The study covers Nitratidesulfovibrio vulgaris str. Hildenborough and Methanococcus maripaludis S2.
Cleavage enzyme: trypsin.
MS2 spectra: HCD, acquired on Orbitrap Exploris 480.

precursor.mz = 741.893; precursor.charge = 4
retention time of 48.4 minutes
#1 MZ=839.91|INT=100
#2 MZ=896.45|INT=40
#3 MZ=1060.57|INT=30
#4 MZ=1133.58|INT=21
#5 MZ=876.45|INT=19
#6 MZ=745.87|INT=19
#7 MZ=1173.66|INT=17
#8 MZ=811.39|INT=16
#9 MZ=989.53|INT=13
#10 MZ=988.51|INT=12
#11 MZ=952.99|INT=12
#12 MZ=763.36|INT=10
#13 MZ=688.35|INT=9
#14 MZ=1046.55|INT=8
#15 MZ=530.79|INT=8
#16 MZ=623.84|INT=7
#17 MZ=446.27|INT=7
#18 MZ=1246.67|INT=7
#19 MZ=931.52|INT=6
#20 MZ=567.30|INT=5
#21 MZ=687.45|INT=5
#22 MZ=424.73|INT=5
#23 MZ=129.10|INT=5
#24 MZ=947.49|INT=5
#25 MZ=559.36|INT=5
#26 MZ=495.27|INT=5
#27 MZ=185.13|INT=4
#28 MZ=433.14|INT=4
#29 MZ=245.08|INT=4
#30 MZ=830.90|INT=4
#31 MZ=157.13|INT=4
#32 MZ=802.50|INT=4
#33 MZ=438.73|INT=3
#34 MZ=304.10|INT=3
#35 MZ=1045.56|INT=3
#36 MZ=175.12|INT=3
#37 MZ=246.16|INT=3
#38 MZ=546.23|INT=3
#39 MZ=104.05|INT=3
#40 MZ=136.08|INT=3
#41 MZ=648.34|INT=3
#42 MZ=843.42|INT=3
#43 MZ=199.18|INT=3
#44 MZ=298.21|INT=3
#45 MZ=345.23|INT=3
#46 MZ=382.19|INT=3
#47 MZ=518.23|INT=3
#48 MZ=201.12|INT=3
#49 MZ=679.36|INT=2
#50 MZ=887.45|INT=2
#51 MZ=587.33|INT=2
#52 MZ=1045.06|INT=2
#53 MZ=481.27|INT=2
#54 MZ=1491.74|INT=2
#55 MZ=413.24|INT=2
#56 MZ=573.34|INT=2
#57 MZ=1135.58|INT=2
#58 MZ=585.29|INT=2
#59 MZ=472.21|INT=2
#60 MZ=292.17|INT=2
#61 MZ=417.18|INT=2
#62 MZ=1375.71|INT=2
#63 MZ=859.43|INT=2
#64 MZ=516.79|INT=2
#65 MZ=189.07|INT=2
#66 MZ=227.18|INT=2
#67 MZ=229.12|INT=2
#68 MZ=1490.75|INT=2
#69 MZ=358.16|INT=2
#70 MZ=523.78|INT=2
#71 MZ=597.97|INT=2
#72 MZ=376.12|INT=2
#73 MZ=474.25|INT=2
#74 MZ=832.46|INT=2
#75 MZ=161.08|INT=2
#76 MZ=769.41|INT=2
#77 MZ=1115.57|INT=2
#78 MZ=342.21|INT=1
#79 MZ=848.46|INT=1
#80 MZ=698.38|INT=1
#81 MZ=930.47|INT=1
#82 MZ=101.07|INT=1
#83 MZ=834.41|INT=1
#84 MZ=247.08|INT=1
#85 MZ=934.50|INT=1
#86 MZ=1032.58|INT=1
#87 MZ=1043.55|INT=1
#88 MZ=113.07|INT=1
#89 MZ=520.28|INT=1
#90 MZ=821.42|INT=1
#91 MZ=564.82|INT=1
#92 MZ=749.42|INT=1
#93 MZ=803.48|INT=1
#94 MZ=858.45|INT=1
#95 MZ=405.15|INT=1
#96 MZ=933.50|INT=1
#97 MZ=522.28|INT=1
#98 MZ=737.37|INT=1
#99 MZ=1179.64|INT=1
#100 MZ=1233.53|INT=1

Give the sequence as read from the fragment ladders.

A neutral mass of 2963.543 Da follows from the precursor at m/z 741.893 with charge 4+.

y series, read from the C-terminus, starting from water plus a proton (19.018):
y1 175.12: +156.10 = R
y2 246.16: +71.04 = A
y3 345.23: +99.07 = V
y4 446.27: +101.04 = T
y5 559.36: +113.09 = L/I
y6 687.45: +128.09 = K
y8 931.52: +244.07 = a gap, perhaps D + E, or M(+15.99) + P
y9 1046.55: +115.03 = D
y10 1133.58: +87.03 = S
y11 1246.67: +113.09 = L/I
y12 1375.71: +129.04 = E
y13 1490.75: +115.04 = D
Gap between the last y ion and the whole peptide (MH+): 1473.80 = a gap, not read here

b ladder, read from the N-terminal end, beginning with a proton (1.007):
b2 292.17: +291.16 = a gap, perhaps K + Y
b4 520.28: +228.11 = a gap, perhaps D + L/I, or E + V, or M + P
b5 648.34: +128.06 = Q
b6 763.36: +115.02 = D
b7 876.45: +113.09 = L/I
b8 989.53: +113.08 = L/I
b9 1060.57: +71.04 = A
b10 1173.66: +113.09 = L/I

b 1173.66 plus y 1490.75 differs from the neutral mass plus two protons by 301.15 = a gap, not read here

Reading, N- to C-terminus: {291.16}{228.11}QDLLAL{301.15}DELSD{244.07}KLTVAR (unresolved stretches are given as masses). Any L could be I.

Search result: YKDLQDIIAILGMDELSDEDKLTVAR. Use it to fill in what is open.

The gap of 291.16 is YK, calculated 291.158.
The gap of 228.11 is DL, calculated 228.111.
The gap of 301.15 is LGM, calculated 301.146.
The gap of 244.07 is ED, calculated 244.070.
Its calculated mass is 2963.516 Da, and the precursor gives 2963.543.

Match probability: 99%
Fragment matches:
immonium Q	101.07
immonium M	104.05
immonium Y	136.08
int. IA-CO	157.13
int. GM-CO	161.08
y1	175.12
int. IA	185.13
int. GM	189.07
int. II-CO	199.18
int. LS	201.12
int. II	227.18
int. DL	229.12
int. DE	245.08
y2	246.16
int. MD	247.08
b2	292.17
int. IIA	298.21
int. GMD	304.10
int. DII	342.21
y3	345.23
int. DEL	358.16
int. MDE	376.12
b6++	382.19
int. DIIA	413.24
int. LGMD	417.18
int. GMDE	433.14
b7++	438.73
y4	446.27
int. DLQD	472.21
b8++	495.27
b4	520.28
b9-NH3++	522.28
y9++	523.78
b9++	530.79
y5	559.36
y10++	567.30
b10++	587.33
y16+++	597.97
y11++	623.84
b5	648.34
y12-H2O++	679.36
y6	687.45
y12++	688.35
y13++	745.87
b6	763.36
y14++	811.39
y15-H2O++	830.90
y15++	839.91
a7	848.46
b7-H2O	858.45
b7-NH3	859.43
b7	876.45
y16-H2O++	887.45
y16++	896.45
y8	931.52
y25+++	934.50
y17++	952.99
y18++	988.51
b8	989.53
a9	1032.58
b9-NH3	1043.55
y9	1046.55
b9	1060.57
y10-H2O	1115.57
y10	1133.58
b10	1173.66
y11	1246.67
y12	1375.71
y13	1490.75
y13 M+1	1491.74